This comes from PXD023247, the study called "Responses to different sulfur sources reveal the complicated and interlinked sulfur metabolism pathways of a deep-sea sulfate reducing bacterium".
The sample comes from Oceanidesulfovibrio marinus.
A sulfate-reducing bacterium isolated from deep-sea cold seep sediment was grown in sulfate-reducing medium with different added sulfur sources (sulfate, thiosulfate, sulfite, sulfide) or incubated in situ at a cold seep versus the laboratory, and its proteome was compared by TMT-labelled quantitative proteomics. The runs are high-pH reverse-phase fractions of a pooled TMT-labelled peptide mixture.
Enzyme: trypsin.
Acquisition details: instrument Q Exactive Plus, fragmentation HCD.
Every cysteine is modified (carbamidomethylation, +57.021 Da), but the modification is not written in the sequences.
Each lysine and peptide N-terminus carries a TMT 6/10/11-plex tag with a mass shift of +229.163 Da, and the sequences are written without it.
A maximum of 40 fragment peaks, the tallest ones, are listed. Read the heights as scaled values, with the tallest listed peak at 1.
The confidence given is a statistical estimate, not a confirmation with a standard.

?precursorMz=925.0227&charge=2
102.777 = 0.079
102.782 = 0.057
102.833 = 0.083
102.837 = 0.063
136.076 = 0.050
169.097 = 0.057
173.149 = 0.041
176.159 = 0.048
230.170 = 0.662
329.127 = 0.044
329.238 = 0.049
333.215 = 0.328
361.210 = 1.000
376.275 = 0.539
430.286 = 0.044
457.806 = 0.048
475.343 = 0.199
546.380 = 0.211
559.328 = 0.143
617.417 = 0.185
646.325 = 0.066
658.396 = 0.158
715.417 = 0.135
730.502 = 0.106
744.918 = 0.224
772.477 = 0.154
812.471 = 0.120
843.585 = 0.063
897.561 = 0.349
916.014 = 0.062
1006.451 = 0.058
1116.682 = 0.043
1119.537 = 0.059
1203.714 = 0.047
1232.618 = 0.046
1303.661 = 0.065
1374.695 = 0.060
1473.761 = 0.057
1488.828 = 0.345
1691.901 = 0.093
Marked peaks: 376.28 [y1], 475.34 [y2], 546.38 [y3], 617.42 [y4], 730.50 [y5], 843.59 [y6], 1116.68 [y9], 1203.71 [y10], 1488.83 [y13], 744.92 [y13²⁺], 361.21 [b1], 646.33 [b4], 1006.45 [b8], 1119.54 [b9], 1232.62 [b10], 1303.66 [b11], 1374.70 [b12], 1473.76 [b13], 333.22 [a1], 916.01 [precursor-H2O²⁺], 230.17 [intact tag]
Candidate: MPGMSGSELLAAVK
Conf.: 99%
PTMs: only the fixed ones
Monoisotopic mass: 1848.0255 Da
Bond coverage: 9 of 13
Protein's organism: Oceanidesulfovibrio marinus
Order not shown by the fragments: P2-M4, G6-E8